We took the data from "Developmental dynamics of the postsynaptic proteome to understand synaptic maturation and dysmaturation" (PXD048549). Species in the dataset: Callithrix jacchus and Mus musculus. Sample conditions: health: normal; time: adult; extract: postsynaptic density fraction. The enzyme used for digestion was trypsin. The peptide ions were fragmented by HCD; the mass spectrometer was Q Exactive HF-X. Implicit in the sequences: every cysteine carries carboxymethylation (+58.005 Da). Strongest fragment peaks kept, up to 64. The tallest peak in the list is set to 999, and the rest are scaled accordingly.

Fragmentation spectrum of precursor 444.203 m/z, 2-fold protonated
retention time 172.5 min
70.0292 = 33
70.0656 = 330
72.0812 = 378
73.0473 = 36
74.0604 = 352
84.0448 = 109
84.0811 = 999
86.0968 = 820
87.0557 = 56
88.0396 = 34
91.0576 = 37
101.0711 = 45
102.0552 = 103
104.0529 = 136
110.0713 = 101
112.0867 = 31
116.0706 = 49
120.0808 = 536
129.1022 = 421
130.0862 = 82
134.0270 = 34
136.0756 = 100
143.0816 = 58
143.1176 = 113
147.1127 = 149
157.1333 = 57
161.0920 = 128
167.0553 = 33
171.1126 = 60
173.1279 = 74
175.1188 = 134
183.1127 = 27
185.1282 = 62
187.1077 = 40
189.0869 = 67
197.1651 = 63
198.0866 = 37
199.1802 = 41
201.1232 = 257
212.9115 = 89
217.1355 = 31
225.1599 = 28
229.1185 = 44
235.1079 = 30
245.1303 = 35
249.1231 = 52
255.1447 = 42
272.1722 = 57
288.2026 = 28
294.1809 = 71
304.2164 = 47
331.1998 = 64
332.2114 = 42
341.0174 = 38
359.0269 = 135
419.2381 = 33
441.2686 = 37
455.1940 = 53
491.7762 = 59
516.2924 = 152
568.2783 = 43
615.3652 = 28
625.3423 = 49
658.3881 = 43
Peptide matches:
* TSMLCFK, 0.99
Modifications: only the fixed ones
Elemental formula: C38H62N8O12S2
Monoisotopic mass: 886.3929 Da
Protein match: A-kinase anchor protein 5 (AKAP5, F7GXY9)
Protein's organism: Callithrix jacchus
Stretches of unproven order: T1-S2
Assignments: 74.0604 a1 | 84.0811 Imm-K-NH3 | 86.0968 Imm-L/I | 104.0529 Imm-M | 120.0808 Imm-F | 129.1022 y1-H2O | 130.0862 y1-NH3 | 147.1127 y1 | 161.0920 a2 | 189.0869 b2 | 294.1809 y2 | 455.1940 y3 | 568.2783 y4